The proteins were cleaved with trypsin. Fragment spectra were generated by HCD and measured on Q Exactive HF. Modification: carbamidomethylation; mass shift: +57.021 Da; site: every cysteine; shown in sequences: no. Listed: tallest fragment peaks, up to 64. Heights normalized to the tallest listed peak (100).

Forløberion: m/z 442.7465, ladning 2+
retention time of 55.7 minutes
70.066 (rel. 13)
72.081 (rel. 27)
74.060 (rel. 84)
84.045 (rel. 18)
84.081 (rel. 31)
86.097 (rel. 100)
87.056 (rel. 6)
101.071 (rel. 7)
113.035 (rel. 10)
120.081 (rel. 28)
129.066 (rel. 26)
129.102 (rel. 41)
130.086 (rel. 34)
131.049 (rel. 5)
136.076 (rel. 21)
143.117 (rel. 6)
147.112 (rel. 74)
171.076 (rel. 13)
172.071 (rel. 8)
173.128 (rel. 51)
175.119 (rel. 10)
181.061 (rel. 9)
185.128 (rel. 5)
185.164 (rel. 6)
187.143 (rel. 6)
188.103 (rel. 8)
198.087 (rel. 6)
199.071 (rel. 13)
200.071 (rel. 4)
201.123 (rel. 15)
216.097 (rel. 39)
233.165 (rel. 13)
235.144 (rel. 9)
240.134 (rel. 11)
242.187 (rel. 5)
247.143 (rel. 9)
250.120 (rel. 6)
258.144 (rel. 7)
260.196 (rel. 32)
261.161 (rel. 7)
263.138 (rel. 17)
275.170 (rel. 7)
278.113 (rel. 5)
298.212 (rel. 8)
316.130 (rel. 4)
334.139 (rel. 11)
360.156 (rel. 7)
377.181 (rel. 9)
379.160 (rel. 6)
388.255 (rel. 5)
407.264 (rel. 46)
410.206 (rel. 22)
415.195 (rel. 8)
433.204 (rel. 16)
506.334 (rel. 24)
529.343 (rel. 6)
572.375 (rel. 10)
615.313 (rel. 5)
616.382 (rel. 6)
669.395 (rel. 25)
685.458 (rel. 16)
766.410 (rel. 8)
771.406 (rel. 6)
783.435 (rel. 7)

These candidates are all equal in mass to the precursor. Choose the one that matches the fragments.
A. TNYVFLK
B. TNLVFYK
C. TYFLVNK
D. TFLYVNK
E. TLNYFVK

The answer is A, TNYVFLK. Looking at matched b and y ions, we get 8 for A, 4 for B, 3 for C, 3 for D and 2 for E.

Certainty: 99%
Explained peaks:
72.081,immonium V
74.060,a1
84.081,immonium K-NH3
86.097,immonium L/I
87.056,immonium N
120.081,immonium F
129.102,y1-H2O
130.086,y1-NH3
136.076,immonium Y
147.112,y1
188.103,a2
198.087,b2-H2O
199.071,b2-NH3
216.097,b2
233.165,FL-CO internal
235.144,YV-CO internal
242.187,y2-H2O
247.143,VF internal
250.120,NY-CO internal
260.196,y2
261.161,FL internal
263.138,YV internal
278.113,NY internal
377.181,NYV internal
379.160,b3
407.264,y3
410.206,YVF internal
506.334,y4
669.395,y5
766.410,y6-NH3
783.435,y6